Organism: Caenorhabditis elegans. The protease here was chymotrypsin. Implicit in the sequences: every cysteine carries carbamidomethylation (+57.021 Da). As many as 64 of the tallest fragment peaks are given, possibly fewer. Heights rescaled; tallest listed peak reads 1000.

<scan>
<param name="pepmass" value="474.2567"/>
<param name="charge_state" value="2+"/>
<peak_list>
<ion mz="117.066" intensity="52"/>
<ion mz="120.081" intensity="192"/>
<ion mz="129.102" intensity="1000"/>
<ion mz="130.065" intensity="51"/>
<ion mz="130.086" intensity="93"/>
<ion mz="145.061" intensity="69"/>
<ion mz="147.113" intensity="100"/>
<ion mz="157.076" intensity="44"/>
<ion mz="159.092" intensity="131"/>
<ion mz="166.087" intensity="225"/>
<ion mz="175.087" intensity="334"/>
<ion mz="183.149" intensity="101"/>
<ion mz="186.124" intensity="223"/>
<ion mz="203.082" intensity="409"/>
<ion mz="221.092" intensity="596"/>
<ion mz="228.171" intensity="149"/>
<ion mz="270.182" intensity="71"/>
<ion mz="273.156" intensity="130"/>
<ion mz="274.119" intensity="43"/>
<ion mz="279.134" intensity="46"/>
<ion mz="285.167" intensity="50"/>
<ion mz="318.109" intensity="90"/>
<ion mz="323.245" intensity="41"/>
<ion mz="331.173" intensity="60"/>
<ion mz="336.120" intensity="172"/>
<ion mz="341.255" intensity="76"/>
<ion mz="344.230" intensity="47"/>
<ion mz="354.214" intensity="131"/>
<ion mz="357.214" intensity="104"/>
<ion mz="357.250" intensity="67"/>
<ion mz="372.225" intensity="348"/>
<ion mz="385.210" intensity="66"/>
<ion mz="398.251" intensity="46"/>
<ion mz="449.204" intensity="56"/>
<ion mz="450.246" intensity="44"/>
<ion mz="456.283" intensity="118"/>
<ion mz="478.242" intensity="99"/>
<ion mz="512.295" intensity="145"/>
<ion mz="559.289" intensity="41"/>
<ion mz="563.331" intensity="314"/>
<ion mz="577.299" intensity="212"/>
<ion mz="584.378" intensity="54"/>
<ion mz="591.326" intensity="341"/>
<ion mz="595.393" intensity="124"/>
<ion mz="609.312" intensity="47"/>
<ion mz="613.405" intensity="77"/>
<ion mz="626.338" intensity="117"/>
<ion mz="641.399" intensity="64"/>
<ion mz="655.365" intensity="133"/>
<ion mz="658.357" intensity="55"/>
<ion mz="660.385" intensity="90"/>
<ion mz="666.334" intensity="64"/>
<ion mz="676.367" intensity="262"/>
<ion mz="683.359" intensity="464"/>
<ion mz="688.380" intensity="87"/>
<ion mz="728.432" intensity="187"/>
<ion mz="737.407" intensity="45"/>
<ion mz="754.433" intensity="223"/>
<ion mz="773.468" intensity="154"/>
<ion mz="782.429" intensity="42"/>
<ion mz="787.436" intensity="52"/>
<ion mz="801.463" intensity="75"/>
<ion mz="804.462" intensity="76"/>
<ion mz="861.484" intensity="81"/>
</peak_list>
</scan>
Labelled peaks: 166.087 = y1+; 285.167 = b2+; 398.251 = b3+; 512.295 = b4+; 626.338 = b5+; 683.359 = b6+; 782.429 = b7+; 609.312 = b5-NH3+; 666.334 = b6-NH3+; 655.365 = a6+; 754.433 = a7+; 120.081 = imm(F)
What it could be: {"RQINNGVF": "highly likely"}
Monoisotopic mass: 946.4985 Da
Precursor error: +0.4 ppm
Share of listed intensity explained: 19%
Protein: Large ribosomal subunit protein uL30 (rpl-7, O01802)
Species: Caenorhabditis elegans
Order taken from the database: R1-Q2